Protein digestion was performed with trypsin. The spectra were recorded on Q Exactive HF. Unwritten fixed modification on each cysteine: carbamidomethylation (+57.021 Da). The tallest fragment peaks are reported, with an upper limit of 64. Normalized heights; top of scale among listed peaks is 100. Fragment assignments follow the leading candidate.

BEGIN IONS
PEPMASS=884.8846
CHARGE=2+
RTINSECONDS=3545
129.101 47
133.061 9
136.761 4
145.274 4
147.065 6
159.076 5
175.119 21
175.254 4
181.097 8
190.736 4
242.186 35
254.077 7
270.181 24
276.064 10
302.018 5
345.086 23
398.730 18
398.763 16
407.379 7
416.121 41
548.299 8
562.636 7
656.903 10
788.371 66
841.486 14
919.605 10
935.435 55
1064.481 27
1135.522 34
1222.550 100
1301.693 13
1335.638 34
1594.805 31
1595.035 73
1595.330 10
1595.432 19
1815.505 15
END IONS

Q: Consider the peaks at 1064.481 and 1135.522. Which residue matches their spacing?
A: Subtraction gives 71.041, which matches the residue mass of alanine (A) (71.037).

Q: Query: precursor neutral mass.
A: Multiplying (m/z − 1.00728) by 2 gives a neutral mass of 1767.755 Da.

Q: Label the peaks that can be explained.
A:
| m/z | ion |
|---|---|
| 175.12 | y1 |
| 788.37 | y6 |
| 935.44 | y7 |
| 1064.48 | y8 |
| 1135.52 | y9 |
| 1222.55 | y10 |
| 1335.64 | y11 |
| 276.06 | b2 |
| 345.09 | b3-H2O |
| 416.12 | b4-H2O |
| 159.08 | int. SA |

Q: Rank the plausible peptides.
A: {"DCSAISAEFPQCLDR": "almost certain"}

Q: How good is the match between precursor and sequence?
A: -0.5 ppm, based on a calculated m/z of 884.8851.

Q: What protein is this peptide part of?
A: Protein sleepless (G4LWX6), residues 84 to 98.

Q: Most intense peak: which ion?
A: m/z 1222.550 is due to y10, that is, the last 10 residues (SAEFPQCLDR), charge 1+.